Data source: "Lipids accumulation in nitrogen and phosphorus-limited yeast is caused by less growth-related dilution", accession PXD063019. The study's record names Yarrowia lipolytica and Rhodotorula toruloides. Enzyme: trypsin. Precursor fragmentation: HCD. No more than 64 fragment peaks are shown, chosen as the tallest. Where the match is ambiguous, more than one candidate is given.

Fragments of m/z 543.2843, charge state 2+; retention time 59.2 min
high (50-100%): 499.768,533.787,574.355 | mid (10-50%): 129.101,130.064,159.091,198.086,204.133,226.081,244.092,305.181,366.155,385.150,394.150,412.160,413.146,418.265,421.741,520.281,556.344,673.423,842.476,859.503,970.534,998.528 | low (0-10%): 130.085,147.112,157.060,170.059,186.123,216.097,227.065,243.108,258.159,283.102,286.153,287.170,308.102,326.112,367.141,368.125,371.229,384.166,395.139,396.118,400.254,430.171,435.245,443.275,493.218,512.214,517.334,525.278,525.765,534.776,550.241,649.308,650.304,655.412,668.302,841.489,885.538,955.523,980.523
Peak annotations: 147.112: y1 +K, 204.133: y2 +G, 305.181: y3 +T, 418.265: y4 +L, 517.334: y5 +V, 574.355: y6 +G, 673.423: y7 +V, 859.503: y8 +W, 227.065: b2 +N[Ammonia-loss]E, 413.146: b3 +W, 512.214: b4 +V, 668.302: b6 +GV, 129.101: y1-H2O, 130.085: y1-NH3, 186.123: y2-H2O, 287.170: y3-H2O, 400.254: y4-H2O, 556.344: y6-H2O, 655.412: y7-H2O, 841.489: y8-H2O, 842.476: y8-NH3, 421.741: y8-NH3 2+, 970.534: y9-H2O, 395.139: b3-H2O, 396.118: b3-NH3, 385.150: a3, 534.776: precursor-NH3 2+, 258.159: int WV-CO, 286.153: int WV, 371.229: int GVLT, 159.091: imm(W)
Top hit: N[Ammonia-loss]EWVGVLTGK
Estimated confidence: toss-up
Neutral mass: 1084.554 Da